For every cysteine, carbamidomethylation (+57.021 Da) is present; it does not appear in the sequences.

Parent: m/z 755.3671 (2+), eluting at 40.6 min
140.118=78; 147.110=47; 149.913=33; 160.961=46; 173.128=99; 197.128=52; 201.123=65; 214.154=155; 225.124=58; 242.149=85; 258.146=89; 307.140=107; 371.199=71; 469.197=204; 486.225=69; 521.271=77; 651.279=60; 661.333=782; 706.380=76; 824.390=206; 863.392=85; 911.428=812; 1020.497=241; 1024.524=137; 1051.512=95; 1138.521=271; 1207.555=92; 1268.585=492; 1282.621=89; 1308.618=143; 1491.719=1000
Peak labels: 147.11 (y1), 307.14 (y2), 661.33 (y6), 824.39 (y7), 911.43 (y8), 1024.52 (y9), 1268.59 (y11), 242.15 (b2), 371.20 (b3), 486.23 (b4), 225.12 (b2-NH3), 469.20 (b4-NH3), 214.15 (a2), 173.13 (int IS-CO), 201.12 (int IS), 258.15 (int GSI)
Rank 1: QLEDISYPGSICK (near certain, 99%)
Modifications: only the fixed ones
Elemental formula: C65H104N16O23S
Precursor mass error: +1.0 ppm
Cleavages seen: 8 of 12
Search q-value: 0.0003
Protein's organism: Drosophila melanogaster
Neutral mass: 1508.720 Da
Order taken from the database: Q1-L2, P8-I11

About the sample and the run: The sample analysed here came from Drosophila melanogaster. Sample details: strain: S2 cells; material: nuclear extract; extract: immunoprecipitation eluate. Enzymatic digestion was performed using trypsin. Spectra from Orbitrap Fusion Lumos.